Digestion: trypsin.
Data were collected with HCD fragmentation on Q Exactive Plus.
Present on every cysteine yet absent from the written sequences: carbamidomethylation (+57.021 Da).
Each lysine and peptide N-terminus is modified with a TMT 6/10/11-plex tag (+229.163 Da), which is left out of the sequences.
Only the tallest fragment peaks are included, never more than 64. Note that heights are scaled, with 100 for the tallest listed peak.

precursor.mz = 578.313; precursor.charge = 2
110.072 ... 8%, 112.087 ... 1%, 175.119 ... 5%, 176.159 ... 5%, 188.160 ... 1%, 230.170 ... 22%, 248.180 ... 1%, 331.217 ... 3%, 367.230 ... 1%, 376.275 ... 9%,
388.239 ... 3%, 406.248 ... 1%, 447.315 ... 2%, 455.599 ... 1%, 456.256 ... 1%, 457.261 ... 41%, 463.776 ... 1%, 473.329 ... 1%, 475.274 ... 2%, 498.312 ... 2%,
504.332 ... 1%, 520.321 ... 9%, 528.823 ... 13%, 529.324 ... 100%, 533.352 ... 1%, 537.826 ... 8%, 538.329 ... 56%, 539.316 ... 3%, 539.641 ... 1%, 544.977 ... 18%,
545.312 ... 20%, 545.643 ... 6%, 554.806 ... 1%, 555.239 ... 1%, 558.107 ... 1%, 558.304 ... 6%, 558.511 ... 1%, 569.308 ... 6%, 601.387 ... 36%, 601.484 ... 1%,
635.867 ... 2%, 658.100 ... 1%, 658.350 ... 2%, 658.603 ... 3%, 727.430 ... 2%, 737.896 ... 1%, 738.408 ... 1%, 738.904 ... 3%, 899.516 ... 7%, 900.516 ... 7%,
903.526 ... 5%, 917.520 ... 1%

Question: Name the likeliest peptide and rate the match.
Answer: TGS(ph)PGAK (confidence 99%)

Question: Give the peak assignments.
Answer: 376.275: y1 +K, 447.315: y2 +A, 504.332: y3 +G, 601.387: y4 +P, 331.217: b1 +T, 388.239: b2 +G, 555.239: b3 +S(ph), 727.430: y6-H3PO4, 457.261: b3-H3PO4, 529.324: parent-H3PO4^2, 569.308: parent-H2O^2, 230.170: intact tag

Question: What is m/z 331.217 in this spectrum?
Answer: The m/z 331.217 peak is b1, meaning the first residue (T), charge 1+.

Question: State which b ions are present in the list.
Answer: b1, b2 and b3.

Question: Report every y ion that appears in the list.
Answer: y1, y2, y3 and y4.